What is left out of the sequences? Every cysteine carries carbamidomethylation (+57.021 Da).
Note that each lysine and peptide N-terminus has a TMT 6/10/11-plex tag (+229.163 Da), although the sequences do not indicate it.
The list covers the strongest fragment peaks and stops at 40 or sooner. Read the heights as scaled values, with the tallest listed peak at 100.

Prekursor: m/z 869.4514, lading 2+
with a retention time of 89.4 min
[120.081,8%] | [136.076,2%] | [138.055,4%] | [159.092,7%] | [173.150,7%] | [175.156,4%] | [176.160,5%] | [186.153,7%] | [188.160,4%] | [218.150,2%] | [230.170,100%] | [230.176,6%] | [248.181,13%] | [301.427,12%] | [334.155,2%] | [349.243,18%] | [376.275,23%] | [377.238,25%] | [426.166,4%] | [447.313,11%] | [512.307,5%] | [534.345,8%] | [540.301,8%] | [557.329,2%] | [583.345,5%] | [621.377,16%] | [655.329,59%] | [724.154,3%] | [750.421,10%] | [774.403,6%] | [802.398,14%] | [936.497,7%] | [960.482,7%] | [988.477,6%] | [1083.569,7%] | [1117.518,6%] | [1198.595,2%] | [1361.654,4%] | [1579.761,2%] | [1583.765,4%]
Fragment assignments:
imm(F)	120.081
imm(Y)	136.076
imm(W)	159.092
tag ion	230.170
int. FW	334.155
a1	349.243
y1	376.275
b1	377.238
int. YDF	426.166
y2	447.313
a2	512.307
y3	534.345
b2	540.301
y4	621.377
b3	655.329
y5	750.421
a4	774.403
b4	802.398
y6	936.497
a5	960.482
b5	988.477
y7	1083.569
b6	1117.518
y8	1198.595
y9	1361.654
Top candidate: FYDFWESSAK (confidence 0.99)
Molecular formula: C78[13C]8H118N14[15N]2O22; Calculated monoisotopic mass: 1736.8816 Da; Mass error: +3.8 ppm; From protein: Serine/threonine-protein kinase WNK2 (Wnk2, Q3UH66); Residues: 257-266; Protein's organism: Mus musculus; Residues the ladder does not order: none

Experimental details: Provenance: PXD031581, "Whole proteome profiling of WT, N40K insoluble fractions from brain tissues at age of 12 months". The sample derives from Mus musculus. Conditions of this sample: run type: fraction series; material: hippocampus; time: 12 months of age; extract: RIPA-insoluble fraction (8 M urea, 2% SDS); tmt mix: wild type and N40K transgenic; fraction: 25. The proteins underwent trypsin digestion. Spectra were recorded on Q Exactive HF using HCD fragmentation.